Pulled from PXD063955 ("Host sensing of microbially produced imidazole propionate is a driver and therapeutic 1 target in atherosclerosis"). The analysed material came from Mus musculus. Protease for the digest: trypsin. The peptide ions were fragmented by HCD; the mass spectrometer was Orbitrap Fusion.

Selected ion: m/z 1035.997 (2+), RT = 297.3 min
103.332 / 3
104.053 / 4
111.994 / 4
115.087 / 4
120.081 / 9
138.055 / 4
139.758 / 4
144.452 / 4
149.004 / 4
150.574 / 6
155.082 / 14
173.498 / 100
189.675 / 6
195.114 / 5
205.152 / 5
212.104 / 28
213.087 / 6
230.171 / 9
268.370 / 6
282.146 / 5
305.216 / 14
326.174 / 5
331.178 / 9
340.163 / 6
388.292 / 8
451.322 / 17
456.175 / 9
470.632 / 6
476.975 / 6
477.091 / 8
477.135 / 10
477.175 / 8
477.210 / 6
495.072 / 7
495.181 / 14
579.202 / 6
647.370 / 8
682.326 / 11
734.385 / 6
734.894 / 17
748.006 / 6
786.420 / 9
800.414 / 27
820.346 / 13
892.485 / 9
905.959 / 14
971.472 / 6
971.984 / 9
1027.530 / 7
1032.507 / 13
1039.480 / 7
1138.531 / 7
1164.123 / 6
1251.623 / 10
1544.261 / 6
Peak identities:
mz,ion
104.053,M immonium
305.216,whole tag
495.181,y3
682.326,b3
820.346,y6
1032.507,y8
1039.480,b6
1138.531,b7
1251.623,b8
Putative IDs: {"[+304.2071]-MMDLEDVIPLDC[+57.0215]C[+57.0215]R": "90%"}
Modified residues: a TMTpro tag on the N-terminus, carbamidomethylation on C12 and carbamidomethylation on C13; Chemical formula: C79[13C]7H144N20[15N]2O28S4; Explained intensity: 17%; Taxon: Mus musculus; Measured neutral mass: 2069.979 Da; Order taken from the database: M1-D3, L4-D6, P9-D11, C12-R14